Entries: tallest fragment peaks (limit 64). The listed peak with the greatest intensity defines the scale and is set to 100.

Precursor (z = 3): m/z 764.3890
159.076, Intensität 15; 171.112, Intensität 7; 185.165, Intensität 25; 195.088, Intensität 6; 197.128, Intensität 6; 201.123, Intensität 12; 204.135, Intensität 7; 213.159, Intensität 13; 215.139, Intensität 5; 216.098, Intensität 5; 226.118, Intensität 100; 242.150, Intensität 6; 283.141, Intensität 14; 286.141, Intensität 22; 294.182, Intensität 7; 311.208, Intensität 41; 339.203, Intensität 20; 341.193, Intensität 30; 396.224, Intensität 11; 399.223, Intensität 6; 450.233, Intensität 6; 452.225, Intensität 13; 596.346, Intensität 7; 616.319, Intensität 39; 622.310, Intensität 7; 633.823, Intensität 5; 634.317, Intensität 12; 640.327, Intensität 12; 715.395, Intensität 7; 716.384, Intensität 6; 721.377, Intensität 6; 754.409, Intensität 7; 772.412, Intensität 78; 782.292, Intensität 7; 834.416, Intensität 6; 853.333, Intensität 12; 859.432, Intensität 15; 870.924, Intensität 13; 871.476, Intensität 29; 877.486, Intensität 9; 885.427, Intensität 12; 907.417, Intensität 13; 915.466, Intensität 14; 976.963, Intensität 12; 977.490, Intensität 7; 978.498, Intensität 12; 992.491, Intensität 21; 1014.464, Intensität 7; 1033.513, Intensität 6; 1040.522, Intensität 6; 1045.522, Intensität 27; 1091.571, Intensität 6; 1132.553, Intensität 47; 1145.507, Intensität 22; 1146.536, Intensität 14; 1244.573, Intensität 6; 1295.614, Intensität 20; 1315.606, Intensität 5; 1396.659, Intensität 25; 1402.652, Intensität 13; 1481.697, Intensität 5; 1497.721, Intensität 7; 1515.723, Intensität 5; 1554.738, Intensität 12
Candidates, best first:
#1 GPAIGIDLGTTYSC(+71.04)VGVFQHGK, confident
Molecular formula: C102H159N27O31S | Calculated mass: 2290.1416 Da | Precursor mass error: +1.6 ppm | Share of listed intensity explained: 63% | Backbone bonds with an ion: 16 of 21 | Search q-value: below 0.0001 | Source protein: Heat shock-related 70 kDa protein 2 (HSPA2, P54652) | Position in protein: 5-26 | Taxon: Homo sapiens | Precursor neutral mass: 2290.145 Da
Marked peaks:
159.076, Intensität 15 int. GT; 171.112, Intensität 7 int. IG; 185.165, Intensität 25 n/a; 195.088, Intensität 6 int. HG; 197.128, Intensität 6 n/a; 201.123, Intensität 12 n/a; 204.135, Intensität 7 y2; 213.159, Intensität 13 n/a; 215.139, Intensität 5 n/a; 216.098, Intensität 5 n/a; 226.118, Intensität 100 b3; 242.150, Intensität 6 int. AIG; 283.141, Intensität 14 n/a; 286.141, Intensität 22 int. GID; 294.182, Intensität 7 n/a; 311.208, Intensität 41 a4; 339.203, Intensität 20 b4; 341.193, Intensität 30 y3; 396.224, Intensität 11 b5; 399.223, Intensität 6 int. IGID; 450.233, Intensität 6 n/a; 452.225, Intensität 13 y4-17; 596.346, Intensität 7 n/a; 616.319, Intensität 39 y5; 622.310, Intensität 7 n/a; 633.823, Intensität 5 n/a; 634.317, Intensität 12 n/a; 640.327, Intensität 12 n/a; 715.395, Intensität 7 y6; 716.384, Intensität 6 n/a; 721.377, Intensität 6 n/a; 754.409, Intensität 7 n/a; 772.412, Intensität 78 y7; 782.292, Intensität 7 n/a; 834.416, Intensität 6 y15(2+); 853.333, Intensität 12 n/a; 859.432, Intensität 15 n/a; 870.924, Intensität 13 n/a; 871.476, Intensität 29 y8; 877.486, Intensität 9 b10-18; 885.427, Intensität 12 n/a; 907.417, Intensität 13 n/a; 915.466, Intensität 14 n/a; 976.963, Intensität 12 y18(2+); 977.490, Intensität 7 n/a; 978.498, Intensität 12 n/a; 992.491, Intensität 21 n/a; 1014.464, Intensität 7 n/a; 1033.513, Intensität 6 y19(2+); 1040.522, Intensität 6 n/a; 1045.522, Intensität 27 y9; 1091.571, Intensität 6 n/a; 1132.553, Intensität 47 y10; 1145.507, Intensität 22 n/a; 1146.536, Intensität 14 n/a; 1244.573, Intensität 6 n/a; 1295.614, Intensität 20 y11; 1315.606, Intensität 5 n/a; 1396.659, Intensität 25 y12; 1402.652, Intensität 13 b14-18; 1481.697, Intensität 5 n/a; 1497.721, Intensität 7 y13; 1515.723, Intensität 5 n/a; 1554.738, Intensität 12 y14

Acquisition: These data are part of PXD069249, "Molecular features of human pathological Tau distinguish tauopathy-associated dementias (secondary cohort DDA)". Taxonomy: Homo sapiens. Pathological Tau was isolated from post-mortem brain tissue of people with different tauopathies to find disease-specific molecular features. This subset compares progressive supranuclear palsy, corticobasal degeneration and Pick's disease in one brain region (Brodmann area 39). Experimental condition: material: brain tissue, Brodmann area 39; extract: sarkosyl-insoluble fraction; clinical group: progressive supranuclear palsy. Enzyme used for proteolysis: trypsin. How were the spectra acquired? On Q Exactive HF, using HCD.